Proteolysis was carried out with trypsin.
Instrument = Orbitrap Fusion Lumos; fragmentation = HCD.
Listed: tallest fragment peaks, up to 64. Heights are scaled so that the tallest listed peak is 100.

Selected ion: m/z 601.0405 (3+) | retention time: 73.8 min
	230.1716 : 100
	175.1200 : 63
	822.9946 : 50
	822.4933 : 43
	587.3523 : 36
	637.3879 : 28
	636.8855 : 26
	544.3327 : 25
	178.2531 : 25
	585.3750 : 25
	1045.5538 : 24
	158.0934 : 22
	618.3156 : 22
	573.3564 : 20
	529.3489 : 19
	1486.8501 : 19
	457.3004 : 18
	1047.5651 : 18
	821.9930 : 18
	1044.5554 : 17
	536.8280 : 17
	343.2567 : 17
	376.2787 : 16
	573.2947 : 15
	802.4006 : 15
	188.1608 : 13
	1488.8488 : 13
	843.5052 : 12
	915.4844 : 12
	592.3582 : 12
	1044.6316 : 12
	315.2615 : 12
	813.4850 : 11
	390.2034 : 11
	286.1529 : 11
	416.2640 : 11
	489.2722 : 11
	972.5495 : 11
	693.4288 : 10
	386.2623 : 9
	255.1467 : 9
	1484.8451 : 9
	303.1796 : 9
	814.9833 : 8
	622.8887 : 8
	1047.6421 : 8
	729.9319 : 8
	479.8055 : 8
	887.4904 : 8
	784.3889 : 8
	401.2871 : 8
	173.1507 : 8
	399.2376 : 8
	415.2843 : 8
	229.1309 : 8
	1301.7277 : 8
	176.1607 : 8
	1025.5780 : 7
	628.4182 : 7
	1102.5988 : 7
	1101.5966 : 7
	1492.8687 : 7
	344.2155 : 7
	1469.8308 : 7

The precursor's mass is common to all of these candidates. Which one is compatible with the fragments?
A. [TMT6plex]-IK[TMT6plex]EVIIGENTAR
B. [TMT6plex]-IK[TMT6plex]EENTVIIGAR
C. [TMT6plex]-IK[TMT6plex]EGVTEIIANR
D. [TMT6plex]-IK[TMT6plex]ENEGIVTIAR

Option B, [TMT6plex]-IK[TMT6plex]EENTVIIGAR.

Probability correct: 0.99
Peaks accounted for:
ion	m/z
y1 +R	175.1200
y3 +GA	303.1796
y4 +I	416.2640
y5 +I	529.3489
y6 +V	628.4182
y8 +NT	843.5052
y9 +E	972.5495
y10 +E	1101.5966
y11^2 +K[TMT6plex]	729.9319
b1 +[TMT6plex]-I	343.2567
b3^2 +K[TMT6plex]E	415.2843
b4^2 +E	479.8055
b5^2 +N	536.8280
b6^2 +T	587.3523
b7^2 +V	636.8855
b8^2 +I	693.4288
y1-NH3	158.0934
y2-NH3	229.1309
y3-NH3	286.1529
y4-NH3	399.2376
a1	315.2615
cleaved tag	230.1716
b7^2 M+1	637.3879
y10 M+1	1102.5988